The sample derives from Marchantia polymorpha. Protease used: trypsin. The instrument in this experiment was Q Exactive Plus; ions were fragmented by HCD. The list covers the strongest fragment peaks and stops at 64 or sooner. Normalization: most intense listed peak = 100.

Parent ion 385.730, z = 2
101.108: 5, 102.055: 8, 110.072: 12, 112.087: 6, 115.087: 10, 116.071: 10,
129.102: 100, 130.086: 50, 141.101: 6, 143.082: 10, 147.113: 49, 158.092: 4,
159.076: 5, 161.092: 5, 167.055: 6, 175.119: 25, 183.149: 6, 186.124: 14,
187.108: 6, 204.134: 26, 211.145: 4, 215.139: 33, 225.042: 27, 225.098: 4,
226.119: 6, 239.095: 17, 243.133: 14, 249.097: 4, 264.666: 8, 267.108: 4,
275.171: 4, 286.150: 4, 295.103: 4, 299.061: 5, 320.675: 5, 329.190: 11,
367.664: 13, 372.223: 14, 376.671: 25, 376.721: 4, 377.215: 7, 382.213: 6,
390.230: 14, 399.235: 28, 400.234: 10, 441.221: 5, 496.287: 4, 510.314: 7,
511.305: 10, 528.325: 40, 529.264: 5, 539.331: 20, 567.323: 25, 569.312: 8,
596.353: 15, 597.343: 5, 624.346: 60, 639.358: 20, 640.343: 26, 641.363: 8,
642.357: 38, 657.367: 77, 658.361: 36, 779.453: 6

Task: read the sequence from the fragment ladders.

The precursor m/z of 385.730 at charge 2+ translates to a neutral mass of 769.445 Da.

The y-ion series, read from the C-terminus, with a start of 19.018 (water plus a proton):
y1 147.113: +128.095 = K
y2 204.134: +57.021 = G
y3 275.171: +71.037 = A
y4 372.223: +97.052 = P
y5 528.325: +156.102 = R
y6 657.367: +129.042 = E
MH+ exceeds the last y ion by 113.09, corresponding to L/I

b ladder from the N-terminus, baseline proton = 1.007:
b2 243.133: +242.126 = a mass that would fit E + L/I, or K + N
b3 399.235: +156.102 = R
b4 496.287: +97.052 = P
b5 567.323: +71.036 = A
b6 624.346: +57.023 = G
MH+ minus water minus the last b ion: 128.10 = K

LERPAGK is the matched peptide, and its calculated mass is 769.445 Da. These steps cannot tell L from I.

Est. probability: 99%
Peak labels:
- 147.113: y1 +K
- 204.134: y2 +G
- 275.171: y3 +A
- 372.223: y4 +P
- 528.325: y5 +R
- 264.666: y5 2+
- 657.367: y6 +E
- 329.190: y6 2+
- 243.133: b2 +LE
- 399.235: b3 +R
- 496.287: b4 +P
- 567.323: b5 +A
- 624.346: b6 +G
- 129.102: y1-H2O
- 130.086: y1-NH3
- 186.124: y2-H2O
- 187.108: y2-NH3
- 639.358: y6-H2O
- 640.343: y6-NH3
- 320.675: y6-NH3 2+
- 215.139: a2
- 539.331: a5
- 596.353: a6
- 376.721: p-H2O 2+
- 377.215: p-NH3 2+
- 226.119: int. PAG
- 286.150: int. ER
- 101.108: imm(K)
- 102.055: imm(E)
- 112.087: imm(R-NH3)